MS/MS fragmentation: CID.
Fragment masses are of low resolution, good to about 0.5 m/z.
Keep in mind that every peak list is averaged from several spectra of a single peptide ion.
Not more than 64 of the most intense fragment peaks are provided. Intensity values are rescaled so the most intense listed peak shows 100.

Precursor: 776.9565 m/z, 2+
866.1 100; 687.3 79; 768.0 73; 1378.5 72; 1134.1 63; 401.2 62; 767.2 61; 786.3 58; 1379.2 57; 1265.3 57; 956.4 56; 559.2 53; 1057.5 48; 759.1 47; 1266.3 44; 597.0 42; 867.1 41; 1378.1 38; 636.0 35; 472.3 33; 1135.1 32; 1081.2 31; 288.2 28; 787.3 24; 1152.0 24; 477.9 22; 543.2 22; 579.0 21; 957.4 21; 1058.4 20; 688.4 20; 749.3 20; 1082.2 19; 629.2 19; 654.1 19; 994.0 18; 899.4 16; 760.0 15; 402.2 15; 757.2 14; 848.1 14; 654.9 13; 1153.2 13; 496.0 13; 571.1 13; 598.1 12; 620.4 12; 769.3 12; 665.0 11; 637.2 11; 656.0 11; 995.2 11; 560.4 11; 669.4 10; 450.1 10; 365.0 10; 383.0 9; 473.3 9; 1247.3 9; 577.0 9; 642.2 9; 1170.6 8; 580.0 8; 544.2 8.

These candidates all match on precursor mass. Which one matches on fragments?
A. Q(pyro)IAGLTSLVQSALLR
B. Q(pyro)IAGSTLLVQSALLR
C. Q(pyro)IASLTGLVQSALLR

C (Q(pyro)IASLTGLVQSALLR).

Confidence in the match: very high
Assigned peaks: 288.2 -> y2 | 365.0 -> b4-H2O | 383.0 -> b4 | 401.2 -> y3 | 402.2 -> y3+i | 450.1 -> y8(2+) | 472.3 -> y4 | 473.3 -> y4+i | 496.0 -> b5 | 559.2 -> y5 | 579.0 -> b6-H2O | 597.0 -> b6 | 598.1 -> b6+i | 629.2 -> y12(2+) | 654.1 -> b7 | 665.0 -> y13(2+) | 687.3 -> y6 | 688.4 -> y6+i | 749.3 -> b8-H2O | 767.2 -> b8 | 768.0 -> parent-H2O(2+) | 769.3 -> y7-NH3 | 786.3 -> y7 | 787.3 -> y7+i | 866.1 -> b9 | 867.1 -> b9+i | 899.4 -> y8 | 956.4 -> y9 | 957.4 -> y9+i | 1057.5 -> y10 | 1058.4 -> y10+i | 1081.2 -> b11 | 1082.2 -> b11+i | 1170.6 -> y11 | 1265.3 -> b13 | 1266.3 -> b13+i | 1378.5 -> b14